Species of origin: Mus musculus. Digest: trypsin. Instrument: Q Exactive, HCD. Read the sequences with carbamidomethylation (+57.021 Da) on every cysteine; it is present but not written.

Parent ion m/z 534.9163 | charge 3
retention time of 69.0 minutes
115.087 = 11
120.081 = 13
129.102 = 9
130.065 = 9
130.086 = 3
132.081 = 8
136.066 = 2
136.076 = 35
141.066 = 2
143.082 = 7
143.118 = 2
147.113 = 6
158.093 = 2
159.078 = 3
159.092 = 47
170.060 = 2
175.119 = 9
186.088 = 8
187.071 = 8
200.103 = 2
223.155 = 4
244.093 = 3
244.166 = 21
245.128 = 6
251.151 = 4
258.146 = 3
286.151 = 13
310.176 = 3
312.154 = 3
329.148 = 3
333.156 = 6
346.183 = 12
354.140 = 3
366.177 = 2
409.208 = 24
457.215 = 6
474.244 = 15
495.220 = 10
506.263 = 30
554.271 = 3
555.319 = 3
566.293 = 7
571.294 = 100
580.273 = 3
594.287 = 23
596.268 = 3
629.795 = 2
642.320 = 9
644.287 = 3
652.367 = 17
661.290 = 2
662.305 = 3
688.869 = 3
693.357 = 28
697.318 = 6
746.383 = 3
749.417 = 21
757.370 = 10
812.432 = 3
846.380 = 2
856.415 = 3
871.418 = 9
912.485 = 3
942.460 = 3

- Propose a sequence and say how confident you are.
  AAGEGQFANWPQGNR
Chance of being right: 90%

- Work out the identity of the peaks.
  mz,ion
571.294,y5
159.092,imm(W)
474.244,y4
120.081,imm(F)
286.151,y5^2+
346.183,y3
115.087,a2
757.370,y6
175.119,y1
871.418,y7
187.071,int GE
186.088,int GQ
143.082,b2
333.156,int GQF
457.215,y4-17
244.093,int GEG
554.271,y5-17
942.460,y8
329.148,b4
159.078,int GE-28
158.093,y1-17
661.290,b7
200.103,b3
846.380,b9
Probably mixed in: HIDEVVYPPPVDPK, 3+, precursor 535.62. Ions: y1 147.113, y2 244.166, b2 251.151, b3 366.177, b4 495.220, b5 594.287, y6 652.367, b6 693.357, y7 749.417, b7 856.415, y8 912.485